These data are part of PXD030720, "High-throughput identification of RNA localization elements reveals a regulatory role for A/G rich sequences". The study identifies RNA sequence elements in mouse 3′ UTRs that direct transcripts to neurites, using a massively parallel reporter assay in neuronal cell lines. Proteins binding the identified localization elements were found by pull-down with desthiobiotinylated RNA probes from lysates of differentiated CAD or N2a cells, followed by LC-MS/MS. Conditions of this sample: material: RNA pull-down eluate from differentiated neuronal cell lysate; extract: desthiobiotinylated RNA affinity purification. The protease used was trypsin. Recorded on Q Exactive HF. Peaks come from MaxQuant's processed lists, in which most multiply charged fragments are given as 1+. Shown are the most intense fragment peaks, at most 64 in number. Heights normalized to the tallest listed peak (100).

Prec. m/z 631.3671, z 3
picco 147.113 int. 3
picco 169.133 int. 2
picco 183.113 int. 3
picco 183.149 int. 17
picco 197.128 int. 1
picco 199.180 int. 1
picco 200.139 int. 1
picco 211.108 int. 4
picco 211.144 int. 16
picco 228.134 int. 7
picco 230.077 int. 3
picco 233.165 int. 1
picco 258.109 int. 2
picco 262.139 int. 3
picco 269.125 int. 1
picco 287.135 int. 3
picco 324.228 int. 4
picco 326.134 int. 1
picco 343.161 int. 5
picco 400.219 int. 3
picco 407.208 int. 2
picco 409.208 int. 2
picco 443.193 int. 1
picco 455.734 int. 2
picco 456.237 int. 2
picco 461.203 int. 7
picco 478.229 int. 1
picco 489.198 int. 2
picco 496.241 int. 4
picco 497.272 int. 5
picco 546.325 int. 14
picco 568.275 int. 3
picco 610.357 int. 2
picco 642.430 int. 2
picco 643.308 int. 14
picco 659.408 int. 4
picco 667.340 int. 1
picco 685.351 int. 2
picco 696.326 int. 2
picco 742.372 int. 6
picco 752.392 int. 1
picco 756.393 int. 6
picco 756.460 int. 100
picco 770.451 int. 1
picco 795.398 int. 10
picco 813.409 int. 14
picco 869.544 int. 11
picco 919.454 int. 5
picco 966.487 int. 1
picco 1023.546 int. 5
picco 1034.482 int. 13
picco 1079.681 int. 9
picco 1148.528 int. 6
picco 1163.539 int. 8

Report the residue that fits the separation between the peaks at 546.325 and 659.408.
Delta = 113.083; match: leucine or isoleucine (L/I) (residue mass 113.084).

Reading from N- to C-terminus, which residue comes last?
K = lysine.

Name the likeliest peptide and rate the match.
  VQGTVAEGAPIIPISAQLK (99%)

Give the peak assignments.
147.113 -> y(1)+, 546.325 -> y(5)+, 659.408 -> y(6)+, 756.460 -> y(7)+, 869.544 -> y(8)+, 1079.681 -> y(10)+, 228.134 -> b(2)+, 685.351 -> b(7)+, 742.372 -> b(8)+, 813.409 -> b(9)+, 1023.546 -> b(11)+, 211.108 -> b(2)-NH3+, 667.340 -> b(7)-H2O+, 795.398 -> b(9)-H2O+, 200.139 -> a(2)+, 183.149 -> int(PI-CO), 211.144 -> int(PI), 258.109 -> int(AEG), 269.125 -> int(QGT-H2O), 287.135 -> int(QGT), 324.228 -> int(PII), 400.219 -> int(ISAQ), 497.272 -> int(PISAQ), 610.357 -> int(PISAQL)